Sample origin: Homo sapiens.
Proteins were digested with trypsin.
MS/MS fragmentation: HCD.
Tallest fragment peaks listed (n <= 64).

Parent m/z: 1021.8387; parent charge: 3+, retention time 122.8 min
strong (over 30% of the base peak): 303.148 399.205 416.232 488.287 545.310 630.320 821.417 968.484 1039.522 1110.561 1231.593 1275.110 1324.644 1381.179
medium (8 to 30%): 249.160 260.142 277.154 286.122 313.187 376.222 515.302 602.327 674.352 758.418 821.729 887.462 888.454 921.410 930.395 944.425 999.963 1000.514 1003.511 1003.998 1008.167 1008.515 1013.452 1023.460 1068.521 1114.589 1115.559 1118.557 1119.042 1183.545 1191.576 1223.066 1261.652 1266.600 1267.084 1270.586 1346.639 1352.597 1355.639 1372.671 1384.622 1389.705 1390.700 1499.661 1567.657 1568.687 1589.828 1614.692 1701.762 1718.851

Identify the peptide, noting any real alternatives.
(carb)-MKLVSPETEASEESLQFNLEKPATGER
Reliability: 99%

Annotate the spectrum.
m/z 286.12: b2-NH3
m/z 303.15: b2
m/z 399.21: b3-NH3
m/z 416.23: b3
m/z 515.30: b4
m/z 602.33: b5
m/z 630.32: y6
m/z 758.42: y7
m/z 887.46: y8
m/z 1003.51: y18 2+
m/z 1023.46: b18-H2O 2+
m/z 1114.59: y10
m/z 1118.56: y20 2+
m/z 1223.07: y22-NH3 2+
m/z 1231.59: y22 2+
m/z 1261.65: y11
m/z 1266.60: y23-NH3 2+
m/z 1275.11: y23 2+
m/z 1324.64: y24 2+
m/z 1372.67: y12-NH3
m/z 1381.18: y25 2+
m/z 1389.71: y12
m/z 1390.70: y12 13C
m/z 1589.83: y14
m/z 1718.85: y15

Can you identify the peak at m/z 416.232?
Peak m/z 416.232 -> b3: the first 3 residues (MKL), charge 1+.

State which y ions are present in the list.
y6, y7, y8, y10, y11, y12, y14, y15, y18, y20, y22, y23, y24 and y25.

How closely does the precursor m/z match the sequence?
That is an error of +2.5 ppm, since the calculated m/z is 1021.8362.